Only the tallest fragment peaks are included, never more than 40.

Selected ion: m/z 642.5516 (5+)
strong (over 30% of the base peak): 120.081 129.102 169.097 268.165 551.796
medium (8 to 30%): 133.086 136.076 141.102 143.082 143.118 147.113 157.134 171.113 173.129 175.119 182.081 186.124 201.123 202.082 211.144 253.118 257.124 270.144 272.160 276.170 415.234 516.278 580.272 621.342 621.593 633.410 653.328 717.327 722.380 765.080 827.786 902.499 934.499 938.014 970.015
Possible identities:
#1 AANSTVALPAVFKAPIRPDIVNFVHTNM[Oxidation]AK: very likely
PTMs: oxidation on M28 | Formula: C145H234N40O40S | Theoretical neutral mass: 3207.7227 Da | Backbone bonds with an ion: 7 of 29 | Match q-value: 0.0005 | Order taken from the database: S4-L8, P9-K13, P15-H25, T26-A29
Peak labels: 129.102 y1-H2O+, 120.081 F immonium, 268.165 internal PAV, 143.082 b2+, 201.123 y2-NH3+, 272.160 internal TVA, 580.272 y5+, 415.234 internal PAVF, 970.015 y17++, 827.786 y22+++, 934.499 y16++, 938.014 y17-CH4SO++, 902.499 y16-CH4SO++, 257.124 b3+, 516.278 y5-CH4SO+, 147.113 y1+

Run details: Proteins were subjected to digestion with trypsin. Acquisition: HCD on Q Exactive.